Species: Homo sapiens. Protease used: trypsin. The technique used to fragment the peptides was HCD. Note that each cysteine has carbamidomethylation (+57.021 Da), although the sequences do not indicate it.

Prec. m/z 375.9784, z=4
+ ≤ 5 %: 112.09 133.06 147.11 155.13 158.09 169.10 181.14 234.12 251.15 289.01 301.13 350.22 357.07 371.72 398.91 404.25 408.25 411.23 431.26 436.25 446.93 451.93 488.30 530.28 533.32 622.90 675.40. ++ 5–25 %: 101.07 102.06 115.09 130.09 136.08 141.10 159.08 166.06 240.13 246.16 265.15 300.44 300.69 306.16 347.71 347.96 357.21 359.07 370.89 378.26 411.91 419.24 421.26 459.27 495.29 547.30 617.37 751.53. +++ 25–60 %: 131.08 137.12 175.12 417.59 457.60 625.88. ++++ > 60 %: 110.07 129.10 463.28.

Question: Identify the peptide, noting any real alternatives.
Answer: IHYRKKKQLMR (almost certain)

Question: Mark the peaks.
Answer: 175.12 -> y1; 306.16 -> y2; 419.24 -> y3; 547.30 -> y4; 675.40 -> y5; 625.88 -> y9^2; 417.59 -> y9^3; 463.28 -> y10^3; 347.71 -> y10^4; 251.15 -> b2; 158.09 -> y1-NH3; 530.28 -> y4-NH3; 617.37 -> y9-NH3^2; 533.32 -> b8-NH3^2; 371.72 -> precursor-NH3^4; 101.07 -> imm. Q; 110.07 -> imm. H; 112.09 -> imm. R-NH3; 136.08 -> imm. Y; 347.96 -> y10^4 isotope